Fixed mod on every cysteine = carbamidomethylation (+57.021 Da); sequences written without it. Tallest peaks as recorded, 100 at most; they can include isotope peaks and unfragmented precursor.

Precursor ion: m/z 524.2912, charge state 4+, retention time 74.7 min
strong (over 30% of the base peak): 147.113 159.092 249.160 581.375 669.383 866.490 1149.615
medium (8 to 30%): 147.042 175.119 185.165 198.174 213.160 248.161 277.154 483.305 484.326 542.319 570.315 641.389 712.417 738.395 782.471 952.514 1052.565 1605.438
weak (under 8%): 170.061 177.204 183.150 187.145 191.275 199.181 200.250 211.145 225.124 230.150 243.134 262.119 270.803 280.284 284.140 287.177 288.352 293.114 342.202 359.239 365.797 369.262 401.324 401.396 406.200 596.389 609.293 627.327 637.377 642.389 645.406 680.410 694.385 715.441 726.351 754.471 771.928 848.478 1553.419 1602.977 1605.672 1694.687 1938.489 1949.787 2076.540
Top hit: YLVLRNWPWWRLYTK
Posterior probability: 99%
Lower-ranked matches: none close
PTMs: none
Intensity explained: 52%
Neutral mass: 2093.136 Da
Order taken from the database: Y1-L2, V3-R5, N6-W7, R11-Y13
Fragment assignments:
y1 147.113
immonium W 159.092
internal LV-28 185.165
internal LV 213.160
y2-18 230.150
y2 248.161
a2 249.160
b2 277.154
internal WP 284.140
internal VLR 369.262
internal VLRN 483.305
internal LRNW 570.315
b5 645.406
y5 680.410
y6-18 848.478
y6 866.490
y7 1052.565
y8 1149.615

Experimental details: The sample comes from Schistosoma mansoni. Conditions of this sample: material: esophageal fragment; time: adult, 45 days after mouse infection. Peptides were produced with trypsin as the protease.